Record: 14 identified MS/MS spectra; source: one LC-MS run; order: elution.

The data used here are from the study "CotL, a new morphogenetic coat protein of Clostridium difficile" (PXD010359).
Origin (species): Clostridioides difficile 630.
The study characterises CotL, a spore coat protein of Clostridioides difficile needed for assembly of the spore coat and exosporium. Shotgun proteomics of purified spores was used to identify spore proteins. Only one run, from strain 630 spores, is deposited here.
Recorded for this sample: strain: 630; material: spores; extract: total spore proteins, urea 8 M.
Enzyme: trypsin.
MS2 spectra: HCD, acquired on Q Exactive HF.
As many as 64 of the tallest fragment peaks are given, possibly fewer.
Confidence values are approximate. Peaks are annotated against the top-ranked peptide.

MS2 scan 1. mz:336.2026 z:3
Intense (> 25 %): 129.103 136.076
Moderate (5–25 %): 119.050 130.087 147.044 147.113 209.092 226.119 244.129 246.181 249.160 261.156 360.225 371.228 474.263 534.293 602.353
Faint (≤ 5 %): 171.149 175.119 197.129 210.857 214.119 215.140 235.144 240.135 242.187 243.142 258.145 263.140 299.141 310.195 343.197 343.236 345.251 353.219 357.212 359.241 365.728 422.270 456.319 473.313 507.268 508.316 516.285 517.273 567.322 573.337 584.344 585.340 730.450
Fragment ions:
y1-H2O: 129.103
y1-NH3: 130.087
Y immonium: 136.076
y1: 147.113
internal VN: 214.119
internal KE-H2O: 240.135
internal LK: 242.187
y2-NH3: 244.129
a2: 249.160
internal KE: 258.145
y2: 261.156
y3-NH3: 343.197
internal LKE-H2O: 353.219
y6-NH3++: 357.212
y3: 360.225
y6++: 365.728
internal LKE: 371.228
y7++: 422.270
y4: 473.313
b4-H2O: 516.285
b4: 534.293
y5-H2O: 584.344
y5: 602.353
y6: 730.450
Best match: YLKEIVNK 0.99
Chemical formula: C47H79N11O13; Explained intensity: 74%; Protein: Oxidoreductase (CD630_16230, Q186H7); Protein positions: 113-120

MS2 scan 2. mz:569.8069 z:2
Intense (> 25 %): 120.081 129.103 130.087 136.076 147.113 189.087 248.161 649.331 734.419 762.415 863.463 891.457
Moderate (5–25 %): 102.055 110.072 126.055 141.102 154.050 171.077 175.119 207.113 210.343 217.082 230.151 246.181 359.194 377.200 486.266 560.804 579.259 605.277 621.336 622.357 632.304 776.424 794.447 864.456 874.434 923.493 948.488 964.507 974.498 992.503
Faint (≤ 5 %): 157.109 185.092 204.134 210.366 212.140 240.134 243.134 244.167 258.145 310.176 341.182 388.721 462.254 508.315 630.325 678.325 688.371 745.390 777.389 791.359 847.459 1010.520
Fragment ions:
E immonium: 102.055
y1-H2O: 129.103
y1-NH3: 130.087
Y immonium: 136.076
y1: 147.113
internal ES-CO: 189.087
internal ES: 217.082
y2-H2O: 230.151
internal IE: 243.134
y2: 248.161
y3-H2O: 359.194
y3: 377.200
b4: 486.266
prec-H2O++: 560.804
a5: 621.336
b5-NH3: 632.304
b5: 649.331
a6: 734.419
b6-NH3: 745.390
b6: 762.415
a7: 863.463
b7-NH3: 874.434
b7: 891.457
y8-H2O: 964.507
b8-H2O: 974.498
b8: 992.503
Best match: RESLYIETK 0.99
Chemical formula: C50H83N13O17; Explained intensity: 79%; Protein: Uncharacterized protein (CD630_21330, Q185S0); Protein positions: 125-133

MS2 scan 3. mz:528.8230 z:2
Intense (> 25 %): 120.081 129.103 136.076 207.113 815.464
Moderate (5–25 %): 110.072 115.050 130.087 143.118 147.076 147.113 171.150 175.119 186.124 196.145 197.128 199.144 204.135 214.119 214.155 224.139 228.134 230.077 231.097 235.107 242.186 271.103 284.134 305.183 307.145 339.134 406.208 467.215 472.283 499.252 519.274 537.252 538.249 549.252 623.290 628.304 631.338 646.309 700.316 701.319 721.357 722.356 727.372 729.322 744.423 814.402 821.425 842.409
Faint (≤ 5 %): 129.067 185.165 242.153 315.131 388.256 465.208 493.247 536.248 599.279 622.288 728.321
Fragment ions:
y1-H2O: 129.103
y1-NH3: 130.087
y1: 147.113
y2-H2O: 186.124
y2: 204.135
b2: 242.186
y4: 388.256
y9++: 472.283
y6: 631.338
y7: 744.423
y8: 815.464
Best match: LKALNEALGK 0.90
Chemical formula: C47H85N13O14; Explained intensity: 27%; Protein: Protein RecA (recA, Q18BJ4); Protein positions: 8-17

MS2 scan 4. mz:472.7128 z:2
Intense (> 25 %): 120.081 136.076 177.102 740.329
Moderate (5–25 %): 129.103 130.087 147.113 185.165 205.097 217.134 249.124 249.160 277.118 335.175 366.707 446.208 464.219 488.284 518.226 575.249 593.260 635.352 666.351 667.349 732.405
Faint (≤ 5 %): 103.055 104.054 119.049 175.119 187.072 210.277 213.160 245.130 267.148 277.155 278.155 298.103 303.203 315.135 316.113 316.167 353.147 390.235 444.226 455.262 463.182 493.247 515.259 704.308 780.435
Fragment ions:
M immonium: 104.054
F immonium: 120.081
y1-H2O: 129.103
y1-NH3: 130.087
y1: 147.113
a2: 177.102
internal EG: 187.072
b2: 205.097
internal FE-CO: 249.124
internal FE: 277.118
y2: 278.155
internal EEG-H2O: 298.103
internal EEG: 316.113
y3: 335.175
y4-H2O: 446.208
internal FEEG: 463.182
y4: 464.219
y5-H2O: 575.249
y5: 593.260
y6: 740.329
Best match: GFFEEGMK 0.99
Chemical formula: C43H61N9O13S; Explained intensity: 67%; Protein: 5-nitroimidazole antibiotic resistance protein (CD630_14590, Q18BX7); Protein positions: 122-129

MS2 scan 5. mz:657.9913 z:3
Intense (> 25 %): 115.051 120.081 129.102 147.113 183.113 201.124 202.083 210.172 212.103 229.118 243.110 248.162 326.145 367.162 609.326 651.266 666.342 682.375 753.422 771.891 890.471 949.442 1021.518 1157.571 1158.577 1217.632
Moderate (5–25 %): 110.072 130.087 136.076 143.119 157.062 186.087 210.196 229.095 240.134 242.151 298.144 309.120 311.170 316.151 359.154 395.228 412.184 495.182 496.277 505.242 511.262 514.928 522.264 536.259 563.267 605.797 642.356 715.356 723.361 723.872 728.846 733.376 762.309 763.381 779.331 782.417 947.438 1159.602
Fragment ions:
H immonium: 110.072
F immonium: 120.081
y1-H2O: 129.102
y1-NH3: 130.087
y1: 147.113
a2: 201.124
internal SN: 202.083
internal NP: 212.103
internal NN: 229.095
b2: 229.118
y2: 248.162
b3-H2O: 298.144
internal NPV: 311.170
b3: 316.151
internal NPN: 326.145
y3: 395.228
b4-H2O: 412.184
y4: 496.277
y9++: 511.262
internal PNNPV: 522.264
y11++: 609.326
y12++: 666.342
y6: 682.375
y13++: 723.361
y7: 753.422
y14-NH3++: 763.381
y14++: 771.891
y8: 890.471
y9: 1021.518
y11: 1217.632
Best match: LDSNPNNPVMHASVTFTK 0.99
Chemical formula: C85H134N24O28S; Explained intensity: 64%; Protein: PhnB-like domain-containing protein (CD630_36180, Q181M0); Protein positions: 35-52

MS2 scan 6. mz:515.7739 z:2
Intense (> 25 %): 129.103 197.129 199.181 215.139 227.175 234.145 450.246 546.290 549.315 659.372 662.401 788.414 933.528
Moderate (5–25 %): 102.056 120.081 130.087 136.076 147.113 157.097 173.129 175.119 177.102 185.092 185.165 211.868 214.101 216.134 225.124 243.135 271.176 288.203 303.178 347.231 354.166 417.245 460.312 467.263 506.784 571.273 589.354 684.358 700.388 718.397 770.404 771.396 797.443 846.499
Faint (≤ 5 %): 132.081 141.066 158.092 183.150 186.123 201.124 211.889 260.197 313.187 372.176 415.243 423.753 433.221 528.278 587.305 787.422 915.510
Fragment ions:
a1: 102.056
y1-NH3: 158.092
y1: 175.119
a2: 215.139
b2-H2O: 225.124
b2: 243.135
y2-NH3: 271.176
y2: 288.203
b3-H2O: 354.166
b3: 372.176
y3: 417.245
y4-H2O: 528.278
y4: 546.290
y5: 659.372
y6-H2O: 770.404
y6-NH3: 771.396
y6: 788.414
Best match: ELELEEIR 0.99
Chemical formula: C44H75N11O17; Explained intensity: 28%; Protein: Glycoside hydrolase, family 4 (CD630_25090, Q182J3); Protein positions: 26-33

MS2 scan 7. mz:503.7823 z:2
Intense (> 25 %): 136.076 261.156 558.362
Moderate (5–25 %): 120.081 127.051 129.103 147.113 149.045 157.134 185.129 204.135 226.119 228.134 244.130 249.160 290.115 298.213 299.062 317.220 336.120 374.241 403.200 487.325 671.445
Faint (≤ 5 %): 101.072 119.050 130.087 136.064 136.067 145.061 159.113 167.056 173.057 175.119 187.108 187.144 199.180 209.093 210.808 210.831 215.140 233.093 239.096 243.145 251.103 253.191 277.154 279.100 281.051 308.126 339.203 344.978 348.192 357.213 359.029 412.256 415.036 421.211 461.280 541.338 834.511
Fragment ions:
y1-H2O: 129.103
y1-NH3: 130.087
Y immonium: 136.076
a2: 145.061
y1: 147.113
internal IA-CO: 157.134
b2: 173.057
internal IA: 185.129
internal IN: 228.134
y2-H2O: 243.145
y2-NH3: 244.130
internal YI-CO: 249.160
internal DY-CO: 251.103
y2: 261.156
internal YI: 277.154
internal DY: 279.100
internal IAL: 298.213
a3: 308.126
b3: 336.120
internal YIA: 348.192
y3-NH3: 357.213
y3: 374.241
internal ALIN: 412.256
internal YIAL: 461.280
y4: 487.325
y5-NH3: 541.338
y5: 558.362
y6: 671.445
y7: 834.511
Best match: GDYIALINK 0.99
Chemical formula: C46H75N11O14; Explained intensity: 71%; Protein: NAD-dependent protein deacetylase (npdA, Q18BG4); Protein positions: 208-216

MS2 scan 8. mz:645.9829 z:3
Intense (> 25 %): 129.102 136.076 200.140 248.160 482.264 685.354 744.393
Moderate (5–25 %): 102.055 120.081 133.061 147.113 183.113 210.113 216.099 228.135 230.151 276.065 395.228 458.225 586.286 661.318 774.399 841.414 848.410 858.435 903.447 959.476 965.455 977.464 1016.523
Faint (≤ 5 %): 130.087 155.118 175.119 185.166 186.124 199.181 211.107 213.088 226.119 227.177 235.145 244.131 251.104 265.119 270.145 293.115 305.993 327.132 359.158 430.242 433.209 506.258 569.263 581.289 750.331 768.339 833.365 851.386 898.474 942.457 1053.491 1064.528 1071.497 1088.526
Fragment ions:
E immonium: 102.055
F immonium: 120.081
y1-H2O: 129.102
y1-NH3: 130.087
Y immonium: 136.076
y1: 147.113
a2: 200.140
b2-NH3: 211.107
internal TN: 216.099
b2: 228.135
y2-H2O: 230.151
internal DK: 244.131
y2: 248.160
internal YS: 251.104
internal YE-CO: 265.119
internal YE: 293.115
internal DKD: 359.158
y3: 395.228
internal DKDV: 458.225
y4: 482.264
internal KDVY: 506.258
b5-NH3: 569.263
b5: 586.286
b6: 685.354
y6: 744.393
y7-NH3: 841.414
b7: 848.410
y7: 858.435
y8-NH3: 942.457
y8: 959.476
b8: 977.464
y9-NH3: 1071.497
y9: 1088.526
Best match: NLDKDVYETNVYSFTK 0.99
Chemical formula: C87H130N20O30; Explained intensity: 75%; Protein: Xanthine phosphoribosyltransferase (xpt, Q185K4); Protein positions: 87-102

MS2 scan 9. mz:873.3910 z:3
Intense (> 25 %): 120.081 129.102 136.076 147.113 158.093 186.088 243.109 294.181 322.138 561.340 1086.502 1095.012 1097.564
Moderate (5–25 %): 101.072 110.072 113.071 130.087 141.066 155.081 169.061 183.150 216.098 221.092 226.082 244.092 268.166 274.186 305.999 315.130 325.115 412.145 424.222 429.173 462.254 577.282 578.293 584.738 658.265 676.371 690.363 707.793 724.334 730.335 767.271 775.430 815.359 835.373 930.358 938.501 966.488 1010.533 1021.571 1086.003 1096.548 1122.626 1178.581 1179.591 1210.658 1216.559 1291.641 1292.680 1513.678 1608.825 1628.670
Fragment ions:
H immonium: 110.072
F immonium: 120.081
y1-H2O: 129.102
y1-NH3: 130.087
Y immonium: 136.076
y1: 147.113
internal GP: 155.081
b2-H2O: 169.061
a3: 216.098
b3-H2O: 226.082
b3: 244.092
internal GPI: 268.166
y2: 294.181
b4: 315.130
b5-H2O: 412.145
y5: 561.340
y6: 676.371
y7: 775.430
y9: 1021.571
y19-H2O++: 1086.003
y19-NH3++: 1086.502
y19++: 1095.012
y10: 1122.626
y22++: 1216.559
y14: 1608.825
Best match: DAGADPC[+57.0215]GEHGEYHTFVVDGPIFK 0.90; or NAGADPC[+57.0215]GEHGEYHTFVVDGPIFK selected as M+1 0.10
Chemical formula: C116H164N30O38S; Explained intensity: 49%; Protein: ATP-binding protein (SAMEA1710456_00899, A0AAX3GYB3); Protein positions: 171-194

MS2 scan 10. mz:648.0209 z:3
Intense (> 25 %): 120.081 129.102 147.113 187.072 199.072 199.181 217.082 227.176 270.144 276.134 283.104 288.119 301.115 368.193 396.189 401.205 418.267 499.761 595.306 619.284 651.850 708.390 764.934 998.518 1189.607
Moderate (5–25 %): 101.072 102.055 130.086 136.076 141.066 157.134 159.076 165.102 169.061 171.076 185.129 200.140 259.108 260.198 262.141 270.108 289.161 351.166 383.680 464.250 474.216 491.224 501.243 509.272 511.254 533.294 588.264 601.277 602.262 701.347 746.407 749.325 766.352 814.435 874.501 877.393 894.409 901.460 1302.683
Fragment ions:
a1: 102.055
y1-H2O: 129.102
y1-NH3: 130.086
y1: 147.113
a2: 159.076
b2-H2O: 169.061
b2: 187.072
y2: 260.198
b3-H2O: 283.104
b3: 301.115
b4-H2O: 396.189
y4: 418.267
b5-H2O: 509.272
y5: 533.294
y11++: 595.306
y12++: 651.850
y13++: 708.390
y7: 746.407
y14++: 764.934
y8: 874.501
y11: 1189.607
y12: 1302.683
Best match: EGNIILIGEEKNVDSALK 0.99
Chemical formula: C84H144N22O30; Explained intensity: 35%; Protein: PhoH-like protein (CD630_24411, Q182C7); Protein positions: 41-58

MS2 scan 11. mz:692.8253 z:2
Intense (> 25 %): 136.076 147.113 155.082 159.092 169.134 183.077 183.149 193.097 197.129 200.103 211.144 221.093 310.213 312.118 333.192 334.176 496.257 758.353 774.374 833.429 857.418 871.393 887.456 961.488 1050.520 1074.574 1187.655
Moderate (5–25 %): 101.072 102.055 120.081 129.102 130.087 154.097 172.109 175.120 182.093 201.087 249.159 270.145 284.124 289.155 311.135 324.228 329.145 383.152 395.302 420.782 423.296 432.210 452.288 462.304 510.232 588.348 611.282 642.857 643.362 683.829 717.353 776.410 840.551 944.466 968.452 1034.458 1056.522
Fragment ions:
a1: 101.072
E immonium: 102.055
F immonium: 120.081
y1-H2O: 129.102
y1-NH3: 130.087
Y immonium: 136.076
y1: 147.113
W immonium: 159.092
a2: 172.109
b2-H2O: 182.093
b2-NH3: 183.077
b2: 200.103
b3-H2O: 311.135
b3-NH3: 312.118
b3: 329.145
y2: 333.192
b4-NH3: 383.152
y3: 496.257
b5-H2O: 510.232
y4: 611.282
prec-H2O++: 683.829
y5: 758.353
b7: 774.374
y6: 857.418
b8-H2O: 871.393
y7-NH3: 968.452
b9-H2O: 1034.458
y8: 1056.522
Best match: QAEAQVFDYWK 0.90
Chemical formula: C65H89N15O19; Explained intensity: 39%; Protein: Isoleucine--tRNA ligase (ileS, Q182V2); Protein positions: 14-24
Another precursor seems to contribute: VPIIQGGMGVGISR (2+, m/z 692.39): y1 175.120, b2 197.129, b3 310.213, b4 423.296, y6 588.348, y8 776.410, y9 833.429, y10 961.488, y11 1074.574, y12 1187.655

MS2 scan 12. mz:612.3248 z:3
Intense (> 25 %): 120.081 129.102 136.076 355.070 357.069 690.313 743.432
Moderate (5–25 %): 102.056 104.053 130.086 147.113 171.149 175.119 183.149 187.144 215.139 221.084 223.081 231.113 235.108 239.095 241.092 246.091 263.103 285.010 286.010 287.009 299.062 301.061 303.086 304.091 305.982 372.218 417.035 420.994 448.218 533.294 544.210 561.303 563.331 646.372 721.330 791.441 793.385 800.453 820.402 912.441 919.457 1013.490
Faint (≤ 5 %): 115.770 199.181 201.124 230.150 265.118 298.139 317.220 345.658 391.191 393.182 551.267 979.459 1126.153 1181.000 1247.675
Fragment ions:
E immonium: 102.056
M immonium: 104.053
F immonium: 120.081
y1-H2O: 129.102
y1-NH3: 130.086
y1: 147.113
b2: 246.091
y3: 317.220
y7++: 372.218
y5: 533.294
y6: 646.372
y7: 743.432
b8: 979.459
y11: 1247.675
Best match: MNITKFEDLPISEGIK 0.99
Chemical formula: C82H135N19O26S; Explained intensity: 22%; Protein: ATP-dependent RNA helicase CshA (CD630_07610, Q189V7); Protein positions: 1-16

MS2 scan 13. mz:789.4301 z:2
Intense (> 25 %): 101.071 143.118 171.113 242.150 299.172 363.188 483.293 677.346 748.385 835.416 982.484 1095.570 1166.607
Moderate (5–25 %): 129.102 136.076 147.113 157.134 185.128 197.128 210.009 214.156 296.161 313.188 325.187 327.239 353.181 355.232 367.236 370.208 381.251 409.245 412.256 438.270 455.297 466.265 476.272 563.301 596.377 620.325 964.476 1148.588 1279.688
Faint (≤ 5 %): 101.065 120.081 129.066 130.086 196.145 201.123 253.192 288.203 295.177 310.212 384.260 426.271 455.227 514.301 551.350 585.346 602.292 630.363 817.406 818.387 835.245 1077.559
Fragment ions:
Q immonium: 101.071
F immonium: 120.081
internal AG: 129.066
y1-H2O: 129.102
y1-NH3: 130.086
a2: 143.118
y1: 147.113
internal IA-CO: 157.134
b2: 171.113
internal IA: 185.128
internal SI: 201.123
internal IQ-CO: 214.156
internal IQ: 242.150
b3: 299.172
internal QIA: 313.188
internal IQI: 355.232
y3: 363.188
a4: 384.260
b4: 412.256
internal IQIA: 426.271
a5: 455.297
b5-NH3: 466.265
y4: 476.272
b5: 483.293
y5: 563.301
b6: 596.377
y6: 620.325
y7: 677.346
y8: 748.385
y9-H2O: 817.406
y9-NH3: 818.387
y9: 835.416
y10-H2O: 964.476
y10: 982.484
y11-H2O: 1077.559
y11: 1095.570
y12-H2O: 1148.588
y12: 1166.607
y13: 1279.688
Best match: GIQIALFSAGGSISEK 0.99
Chemical formula: C70H116N18O23; Explained intensity: 85%; Protein: Aspartate-semialdehyde dehydrogenase (asd, Q17ZW9); Protein positions: 67-82

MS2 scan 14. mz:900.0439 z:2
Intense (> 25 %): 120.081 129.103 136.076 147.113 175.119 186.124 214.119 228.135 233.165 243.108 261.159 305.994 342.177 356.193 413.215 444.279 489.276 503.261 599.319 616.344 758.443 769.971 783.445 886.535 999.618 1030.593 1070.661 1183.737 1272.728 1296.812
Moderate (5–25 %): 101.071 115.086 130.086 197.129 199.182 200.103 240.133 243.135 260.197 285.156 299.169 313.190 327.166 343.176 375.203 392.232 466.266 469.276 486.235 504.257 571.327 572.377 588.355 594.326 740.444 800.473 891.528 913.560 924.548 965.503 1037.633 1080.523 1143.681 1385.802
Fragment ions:
Q immonium: 101.071
F immonium: 120.081
y1-H2O: 129.103
y1-NH3: 130.086
y1: 147.113
internal KG: 186.124
internal LN: 228.135
a2: 233.165
internal NQ: 243.108
y2: 260.197
b2: 261.159
internal LNQ: 356.193
b3: 375.203
y4: 444.279
internal LNQL: 469.276
b4-NH3: 486.235
b4: 503.261
y5: 572.377
b5-NH3: 599.319
b5: 616.344
y7-H2O: 740.444
y7: 758.443
y14++: 769.971
b7-NH3: 783.445
b7: 800.473
y8: 886.535
prec-NH3++: 891.528
b8: 913.560
y9: 999.618
y10: 1070.661
y11: 1183.737
y12: 1296.812
Best match: FLNQLLALKGEKPSLK 0.99
Chemical formula: C84H143N21O22; Explained intensity: 65%; Protein: Peroxiredoxin (cotE, Q18BV5); Protein positions: 422-437